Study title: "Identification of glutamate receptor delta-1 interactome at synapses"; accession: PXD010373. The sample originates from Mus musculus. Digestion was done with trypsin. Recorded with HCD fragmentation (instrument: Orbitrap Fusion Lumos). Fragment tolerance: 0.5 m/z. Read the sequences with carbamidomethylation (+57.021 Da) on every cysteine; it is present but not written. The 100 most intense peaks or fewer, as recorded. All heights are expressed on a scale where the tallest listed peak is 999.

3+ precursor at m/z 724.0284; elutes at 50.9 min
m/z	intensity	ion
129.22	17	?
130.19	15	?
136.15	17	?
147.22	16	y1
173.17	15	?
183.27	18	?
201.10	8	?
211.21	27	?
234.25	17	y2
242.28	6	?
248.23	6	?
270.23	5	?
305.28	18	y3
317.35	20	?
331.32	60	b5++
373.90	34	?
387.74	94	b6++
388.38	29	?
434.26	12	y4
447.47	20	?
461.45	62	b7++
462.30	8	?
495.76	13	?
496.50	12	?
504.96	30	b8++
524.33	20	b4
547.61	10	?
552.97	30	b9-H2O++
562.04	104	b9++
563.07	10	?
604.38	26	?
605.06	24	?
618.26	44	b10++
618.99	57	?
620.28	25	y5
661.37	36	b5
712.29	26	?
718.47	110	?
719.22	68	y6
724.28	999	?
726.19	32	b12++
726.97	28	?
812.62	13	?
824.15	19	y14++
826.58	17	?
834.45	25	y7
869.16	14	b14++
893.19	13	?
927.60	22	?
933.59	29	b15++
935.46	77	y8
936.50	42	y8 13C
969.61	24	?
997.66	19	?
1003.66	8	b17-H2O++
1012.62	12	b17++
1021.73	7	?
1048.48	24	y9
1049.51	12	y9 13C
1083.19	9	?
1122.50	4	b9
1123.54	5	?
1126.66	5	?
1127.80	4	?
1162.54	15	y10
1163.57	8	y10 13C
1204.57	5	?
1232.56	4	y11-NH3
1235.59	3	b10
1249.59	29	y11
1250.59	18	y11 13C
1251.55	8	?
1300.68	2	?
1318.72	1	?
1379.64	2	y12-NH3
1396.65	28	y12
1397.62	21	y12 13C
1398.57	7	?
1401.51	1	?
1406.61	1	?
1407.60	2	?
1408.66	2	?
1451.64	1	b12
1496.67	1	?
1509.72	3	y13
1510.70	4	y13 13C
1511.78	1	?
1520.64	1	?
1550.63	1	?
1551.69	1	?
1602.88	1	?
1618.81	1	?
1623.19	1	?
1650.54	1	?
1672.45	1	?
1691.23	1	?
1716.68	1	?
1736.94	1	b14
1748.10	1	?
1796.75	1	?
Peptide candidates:
  TERHHLFSNITDVWEASK, secure
PTMs: none; Precursor mass error: +1.4 ppm; Bond coverage: 14 of 17; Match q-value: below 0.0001; From protein: Rho guanine nucleotide exchange factor 26 (Arhgef26, D3YYY8); Residues: 476-493; Organism: Mus musculus; Measured neutral mass: 2169.063 Da; Order not shown by the fragments: T1-H4